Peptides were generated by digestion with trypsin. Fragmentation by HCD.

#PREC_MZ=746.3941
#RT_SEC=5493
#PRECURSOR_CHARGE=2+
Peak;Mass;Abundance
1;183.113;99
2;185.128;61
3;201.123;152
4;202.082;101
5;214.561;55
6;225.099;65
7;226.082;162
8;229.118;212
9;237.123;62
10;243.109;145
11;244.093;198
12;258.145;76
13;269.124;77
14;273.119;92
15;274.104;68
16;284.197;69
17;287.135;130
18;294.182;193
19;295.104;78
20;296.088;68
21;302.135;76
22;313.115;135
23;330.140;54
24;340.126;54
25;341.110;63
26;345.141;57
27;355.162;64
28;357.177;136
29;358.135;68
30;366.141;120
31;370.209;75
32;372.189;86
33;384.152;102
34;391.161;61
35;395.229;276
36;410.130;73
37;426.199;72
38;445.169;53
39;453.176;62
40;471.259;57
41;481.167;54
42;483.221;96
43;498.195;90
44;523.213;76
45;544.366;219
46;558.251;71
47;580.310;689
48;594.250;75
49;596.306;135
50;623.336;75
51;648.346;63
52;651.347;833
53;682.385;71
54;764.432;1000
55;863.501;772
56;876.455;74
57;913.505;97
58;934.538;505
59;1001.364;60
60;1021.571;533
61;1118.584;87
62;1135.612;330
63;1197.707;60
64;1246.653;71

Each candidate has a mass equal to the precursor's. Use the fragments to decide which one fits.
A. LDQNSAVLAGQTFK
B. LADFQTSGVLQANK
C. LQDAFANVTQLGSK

Selected: A, LDQNSAVLAGQTFK. Matched fragment ions of the b and y series: 12 for A, 1 for B and 2 for C.

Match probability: 99%
Marked peaks: 185.13 internal-LA; 201.12 a2; 202.08 internal-NS; 229.12 b2; 243.11 internal-QN; 244.09 internal-DQ; 258.15 internal-SAV; 269.12 internal-GQT-H2O; 273.12 internal-NSA; 284.20 internal-AVL; 287.14 internal-GQT; 294.18 y2; 330.14 internal-QNS; 357.18 b3; 358.14 internal-DQN; 370.21 internal-LAGQ; 372.19 internal-NSAV; 395.23 y3; 445.17 internal-DQNS; 558.25 b5; 580.31 y5; 623.34 y12-H2O^2; 651.35 y6; 764.43 y7; 863.50 y8; 934.54 y9; 1021.57 y10; 1118.58 y11-NH3; 1135.61 y11; 1246.65 y12-NH3